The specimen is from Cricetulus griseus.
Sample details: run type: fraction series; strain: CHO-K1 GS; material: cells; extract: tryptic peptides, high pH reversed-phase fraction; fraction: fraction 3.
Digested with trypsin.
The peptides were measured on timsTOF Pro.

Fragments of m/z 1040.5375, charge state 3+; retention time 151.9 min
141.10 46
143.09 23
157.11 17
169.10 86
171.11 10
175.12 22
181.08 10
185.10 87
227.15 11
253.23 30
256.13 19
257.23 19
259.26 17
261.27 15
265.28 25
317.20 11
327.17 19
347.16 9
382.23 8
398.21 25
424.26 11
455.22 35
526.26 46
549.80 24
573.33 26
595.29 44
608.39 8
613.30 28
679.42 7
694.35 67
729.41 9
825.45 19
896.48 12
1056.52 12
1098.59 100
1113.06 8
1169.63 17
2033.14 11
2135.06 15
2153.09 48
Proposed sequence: [Acetyl]-AAAAAGASVLAAPALAAGSSGSGGAAPGSQGVLIGDR, probability 90%
Mods: acetylation on the N-terminus
Formula: C131H219N41O47
Calculated monoisotopic mass: 3118.6007 Da
Precursor error: -3.2 ppm
Share of listed intensity explained: 66%
Residues whose order the peaks leave open: A1-A3, V9-L10, P13-A25, P27-Q30, G31-V32, G35-D36
Peaks accounted for:
m/z 157.11: y1-H2O
m/z 169.10: int. AP
m/z 175.12: y1
m/z 256.13: b3
m/z 327.17: b4
m/z 347.16: y3
m/z 398.21: b5
m/z 424.26: int. PALAA
m/z 455.22: b6
m/z 526.26: b7
m/z 549.80: y11++
m/z 573.33: y5
m/z 595.29: b8-H2O
m/z 613.30: b8
m/z 694.35: b9-H2O
m/z 729.41: y7
m/z 825.45: b10
m/z 896.48: b11
m/z 1098.59: y11
m/z 1169.63: y12
m/z 2135.06: y25-H2O
m/z 2153.09: y25